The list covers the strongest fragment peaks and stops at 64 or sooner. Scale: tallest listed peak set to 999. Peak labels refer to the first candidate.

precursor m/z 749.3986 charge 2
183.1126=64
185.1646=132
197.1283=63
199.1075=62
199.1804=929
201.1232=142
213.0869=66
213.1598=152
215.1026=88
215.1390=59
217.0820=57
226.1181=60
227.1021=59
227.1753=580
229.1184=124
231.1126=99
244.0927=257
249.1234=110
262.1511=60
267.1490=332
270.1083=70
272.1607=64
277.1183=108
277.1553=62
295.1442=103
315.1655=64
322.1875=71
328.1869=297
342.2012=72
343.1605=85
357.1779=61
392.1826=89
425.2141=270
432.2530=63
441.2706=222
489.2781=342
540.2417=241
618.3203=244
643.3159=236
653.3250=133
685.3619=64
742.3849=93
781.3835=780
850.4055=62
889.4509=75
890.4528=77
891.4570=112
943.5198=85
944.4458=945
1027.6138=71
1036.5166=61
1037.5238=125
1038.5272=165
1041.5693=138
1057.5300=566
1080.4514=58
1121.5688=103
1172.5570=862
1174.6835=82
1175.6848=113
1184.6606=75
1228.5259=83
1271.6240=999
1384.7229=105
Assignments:
262.15 y2 +SR
432.25 y4 +GL
489.28 y5 +G
618.32 y6 +E
781.38 y7 +Y
944.45 y8 +Y
1057.53 y9 +L
1172.56 y10 +D
1271.62 y11 +V
227.18 b2 +LI
441.27 b4 +VD
199.18 a2
183.11 int. LS-H2O
185.16 int. IV-CO
201.12 int. LS
213.16 int. IV
215.10 int. VD
229.12 int. DL
244.09 int. EGG
277.16 int. LY
315.17 int. GGLS
328.19 int. IVD
357.18 int. EGGL
392.18 int. DLY
Best hit: LIVDLYYEGGLSR
Estimated probability: 99%
Chemical formula: C69H108N16O21; Matched intensity: 66%; Bond coverage: 9 of 12; Protein: Ketol-acid reductoisomerase (NADP(+)) (ilvC, Q8KER7); Protein positions: 233-245; Protein's organism: Chlorobaculum tepidum; Measured neutral mass: 1496.783 Da; Order not fixed by the main ion series: G10-L11, S12-R13

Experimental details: Source organism: Chlorobaculum tepidum TLS. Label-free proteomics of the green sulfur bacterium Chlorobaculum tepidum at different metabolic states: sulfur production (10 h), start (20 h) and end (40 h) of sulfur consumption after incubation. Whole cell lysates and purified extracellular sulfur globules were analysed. Experimental condition: material: whole cell lysate; time: 20 hours post incubation. Protein digestion was performed with trypsin. Peptides were fragmented with HCD.